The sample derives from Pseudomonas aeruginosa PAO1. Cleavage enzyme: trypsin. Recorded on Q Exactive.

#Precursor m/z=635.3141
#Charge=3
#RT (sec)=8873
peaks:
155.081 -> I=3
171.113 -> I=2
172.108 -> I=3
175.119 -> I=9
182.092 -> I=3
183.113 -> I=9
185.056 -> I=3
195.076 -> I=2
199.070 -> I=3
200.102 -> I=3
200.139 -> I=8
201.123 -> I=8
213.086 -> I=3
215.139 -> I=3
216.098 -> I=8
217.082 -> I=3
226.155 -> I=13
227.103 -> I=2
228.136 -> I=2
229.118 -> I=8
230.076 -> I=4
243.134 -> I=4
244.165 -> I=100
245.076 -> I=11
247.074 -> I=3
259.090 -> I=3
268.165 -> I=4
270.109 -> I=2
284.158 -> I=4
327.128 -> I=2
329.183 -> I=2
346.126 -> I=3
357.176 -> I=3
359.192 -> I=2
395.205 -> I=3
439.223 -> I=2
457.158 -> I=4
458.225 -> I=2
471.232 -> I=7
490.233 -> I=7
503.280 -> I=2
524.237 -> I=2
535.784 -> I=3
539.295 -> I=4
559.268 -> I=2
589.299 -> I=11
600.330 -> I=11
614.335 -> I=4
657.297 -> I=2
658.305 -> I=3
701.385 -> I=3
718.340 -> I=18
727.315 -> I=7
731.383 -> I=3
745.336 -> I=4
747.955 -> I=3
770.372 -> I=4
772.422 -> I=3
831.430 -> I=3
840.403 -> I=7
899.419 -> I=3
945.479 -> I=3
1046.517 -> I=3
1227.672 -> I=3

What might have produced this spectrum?
1. QTDELTGLTNIEVMDPK 99%

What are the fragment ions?
171.113 -> internal GL; 199.070 -> internal TD-H2O; 200.139 -> internal NI-CO; 201.123 -> internal EV-CO; 213.086 -> b2-NH3; 215.139 -> internal LT; 216.098 -> internal TN; 217.082 -> internal TD; 226.155 -> y2-H2O; 228.136 -> internal NI; 229.118 -> internal EV; 243.134 -> internal EL; 244.165 -> y2; 245.076 -> internal DE; 247.074 -> internal MD; 327.128 -> b3-H2O; 329.183 -> internal LTN; 346.126 -> internal TDE; 357.176 -> internal NIE; 359.192 -> y3; 457.158 -> b4-NH3; 458.225 -> internal TNIE; 490.233 -> y4; 589.299 -> y5; 718.340 -> y6; 745.336 -> b7; 831.430 -> y7; 840.403 -> b8-H2O; 1046.517 -> y9

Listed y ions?
y2, y3, y4, y5, y6, y7 and y9.

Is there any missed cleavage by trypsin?
Missed cleavages: none.